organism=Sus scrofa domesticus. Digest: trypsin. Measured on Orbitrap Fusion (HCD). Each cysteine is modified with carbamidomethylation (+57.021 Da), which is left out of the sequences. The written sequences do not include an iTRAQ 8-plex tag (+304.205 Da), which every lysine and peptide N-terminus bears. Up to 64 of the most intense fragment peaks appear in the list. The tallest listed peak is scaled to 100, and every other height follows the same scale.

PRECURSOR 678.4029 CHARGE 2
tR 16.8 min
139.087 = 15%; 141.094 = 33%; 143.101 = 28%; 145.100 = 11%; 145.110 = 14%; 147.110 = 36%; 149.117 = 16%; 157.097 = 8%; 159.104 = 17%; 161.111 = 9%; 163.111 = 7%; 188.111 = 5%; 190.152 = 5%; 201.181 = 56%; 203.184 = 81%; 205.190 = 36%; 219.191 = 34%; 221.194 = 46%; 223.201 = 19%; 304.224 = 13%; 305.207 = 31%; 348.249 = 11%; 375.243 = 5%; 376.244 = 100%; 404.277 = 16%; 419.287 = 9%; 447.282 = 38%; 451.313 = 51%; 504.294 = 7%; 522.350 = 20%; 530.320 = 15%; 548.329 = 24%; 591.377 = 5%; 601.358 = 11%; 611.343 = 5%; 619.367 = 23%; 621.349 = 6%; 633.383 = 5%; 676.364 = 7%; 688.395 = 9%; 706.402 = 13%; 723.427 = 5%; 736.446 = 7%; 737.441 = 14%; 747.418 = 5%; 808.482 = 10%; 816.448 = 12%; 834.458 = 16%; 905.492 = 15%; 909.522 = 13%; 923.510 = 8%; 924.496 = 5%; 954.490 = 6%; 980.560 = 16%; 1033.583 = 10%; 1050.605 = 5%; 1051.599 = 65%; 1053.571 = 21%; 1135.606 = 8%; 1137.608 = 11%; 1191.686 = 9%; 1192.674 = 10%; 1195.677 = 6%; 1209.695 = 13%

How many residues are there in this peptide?
8 residues.

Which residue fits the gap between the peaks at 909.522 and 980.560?
A gap of 71.038 fits alanine (A), residue mass 71.037.

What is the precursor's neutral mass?
Result 1354.791 Da; calc: (m/z − 1.00728) × 2.

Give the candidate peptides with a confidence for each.
AATASQAK, very high, 99%

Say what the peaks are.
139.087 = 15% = ?; 141.094 = 33% = ?; 143.101 = 28% = ?; 145.100 = 11% = ?; 145.110 = 14% = ?; 147.110 = 36% = ?; 149.117 = 16% = ?; 157.097 = 8% = ?; 159.104 = 17% = ?; 161.111 = 9% = ?; 163.111 = 7% = ?; 188.111 = 5% = ?; 190.152 = 5% = ?; 201.181 = 56% = ?; 203.184 = 81% = ?; 205.190 = 36% = ?; 219.191 = 34% = ?; 221.194 = 46% = ?; 223.201 = 19% = ?; 304.224 = 13% = ?; 305.207 = 31% = whole tag; 348.249 = 11% = a1; 375.243 = 5% = ?; 376.244 = 100% = b1; 404.277 = 16% = ?; 419.287 = 9% = a2; 447.282 = 38% = b2; 451.313 = 51% = y1; 504.294 = 7% = ?; 522.350 = 20% = y2; 530.320 = 15% = b3-H2O; 548.329 = 24% = b3; 591.377 = 5% = ?; 601.358 = 11% = b4-H2O; 611.343 = 5% = ?; 619.367 = 23% = b4; 621.349 = 6% = ?; 633.383 = 5% = y3-NH3; 676.364 = 7% = ?; 688.395 = 9% = b5-H2O; 706.402 = 13% = b5; 723.427 = 5% = ?; 736.446 = 7% = ?; 737.441 = 14% = y4; 747.418 = 5% = ?; 808.482 = 10% = y5; 816.448 = 12% = b6-H2O; 834.458 = 16% = b6; 905.492 = 15% = b7; 909.522 = 13% = y6; 923.510 = 8% = ?; 924.496 = 5% = ?; 954.490 = 6% = ?; 980.560 = 16% = y7; 1033.583 = 10% = ?; 1050.605 = 5% = ?; 1051.599 = 65% = ?; 1053.571 = 21% = ?; 1135.606 = 8% = ?; 1137.608 = 11% = ?; 1191.686 = 9% = ?; 1192.674 = 10% = ?; 1195.677 = 6% = ?; 1209.695 = 13% = ?

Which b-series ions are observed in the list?
b1, b2, b3, b4, b5, b6 and b7.

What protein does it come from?
Serpin H1 (A0A480U2E1), residues 167 to 174; number of other genes with the same peptide: 9.

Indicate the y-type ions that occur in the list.
y1, y2, y4, y5, y6 and y7.

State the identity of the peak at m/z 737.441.
The peak at m/z 737.441 is y4: the last 4 residues (SQAK), charge 1+.